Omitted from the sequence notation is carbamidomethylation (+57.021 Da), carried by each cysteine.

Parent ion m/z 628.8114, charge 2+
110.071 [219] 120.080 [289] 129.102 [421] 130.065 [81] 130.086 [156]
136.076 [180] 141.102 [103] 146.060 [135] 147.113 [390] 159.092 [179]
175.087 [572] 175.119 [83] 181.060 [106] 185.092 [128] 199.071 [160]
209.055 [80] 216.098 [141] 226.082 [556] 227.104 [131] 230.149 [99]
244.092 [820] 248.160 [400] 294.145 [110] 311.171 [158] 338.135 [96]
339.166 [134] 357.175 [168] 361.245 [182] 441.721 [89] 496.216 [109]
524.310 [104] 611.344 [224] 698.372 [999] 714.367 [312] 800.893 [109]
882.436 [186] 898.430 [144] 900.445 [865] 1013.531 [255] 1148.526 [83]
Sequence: ENLW[Oxidation]SSYLTK 75%
Ions assigned: 129.102 = y1-18 | 130.086 = y1-17 | 136.076 = immonium Y | 147.113 = y1 | 159.092 = immonium W | 216.098 = a2 | 226.082 = b2-18 | 230.149 = y2-18 | 244.092 = b2 | 248.160 = y2 | 338.135 = int(SSY) | 339.166 = b3-18 | 357.175 = b3 | 361.245 = y3 | 441.721 = y7-18^2 | 524.310 = y4 | 611.344 = y5 | 698.372 = y6 | 882.436 = y7-18 | 900.445 = y7 | 1013.531 = y8

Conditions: The study's record names Homo sapiens and Mus musculus. Sample conditions: strain: C57BL/6; material: cerebellum; genotype: wild type; extract: whole tissue lysate (8 M urea); method: Orbitrap Exploris 480. The protease used was trypsin. Fragmentation | HCD.